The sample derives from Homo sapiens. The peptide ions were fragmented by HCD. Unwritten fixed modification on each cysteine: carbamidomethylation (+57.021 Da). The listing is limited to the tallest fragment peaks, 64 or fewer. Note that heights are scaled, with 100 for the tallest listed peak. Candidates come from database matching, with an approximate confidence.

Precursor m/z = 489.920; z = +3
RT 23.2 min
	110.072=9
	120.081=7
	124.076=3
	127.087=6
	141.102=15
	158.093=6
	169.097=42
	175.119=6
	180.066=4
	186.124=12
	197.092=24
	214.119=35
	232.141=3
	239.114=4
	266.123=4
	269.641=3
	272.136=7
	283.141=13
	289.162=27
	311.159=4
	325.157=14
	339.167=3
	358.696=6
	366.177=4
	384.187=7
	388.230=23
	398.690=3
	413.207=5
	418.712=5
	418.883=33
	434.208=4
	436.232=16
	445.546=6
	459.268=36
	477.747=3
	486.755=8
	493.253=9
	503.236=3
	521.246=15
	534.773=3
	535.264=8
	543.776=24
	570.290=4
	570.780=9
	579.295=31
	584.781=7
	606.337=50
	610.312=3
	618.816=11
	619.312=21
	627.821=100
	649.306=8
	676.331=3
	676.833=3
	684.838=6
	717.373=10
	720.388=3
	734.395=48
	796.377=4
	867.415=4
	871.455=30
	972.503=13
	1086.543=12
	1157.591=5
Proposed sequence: VNPANTHQFAVGGR (almost certain, 99%)
Mods: none
Backbone bonds with an ion: 13 of 13
Source protein: DDB1- and CUL4-associated factor 8 (DCAF8, Q5TAQ9)
Position in protein: 339-352
Observed mass: 1466.738 Da
Peak assignments:
imm. H	110.07
imm. F	120.08
int(PA-CO)	141.10
y1-NH3	158.09
int(PA)	169.10
y1	175.12
a2	186.12
b2-NH3	197.09
b2	214.12
y2	232.14
int(TH)	239.11
int(HQ)	266.12
y3-NH3	272.14
int(NPA)	283.14
y3	289.16
int(PANT)	384.19
y4	388.23
y12^3+	418.88
y8^2+	436.23
y5	459.27
y9-H2O^2+	477.75
y9^2+	486.76
int(PANTH)	521.25
y10-H2O^2+	534.77
y10-NH3^2+	535.26
y10^2+	543.78
y11-H2O^2+	570.29
y11-NH3^2+	570.78
y11^2+	579.30
y6	606.34
b12^2+	618.82
y12-NH3^2+	619.31
y12^2+	627.82
int(PANTHQ)	649.31
y13-NH3^2+	676.33
y13-NH3^2+ iso1	676.83
y13^2+	684.84
y7-NH3	717.37
y7	734.40
y8	871.46
y9	972.50
y10	1086.54
y11	1157.59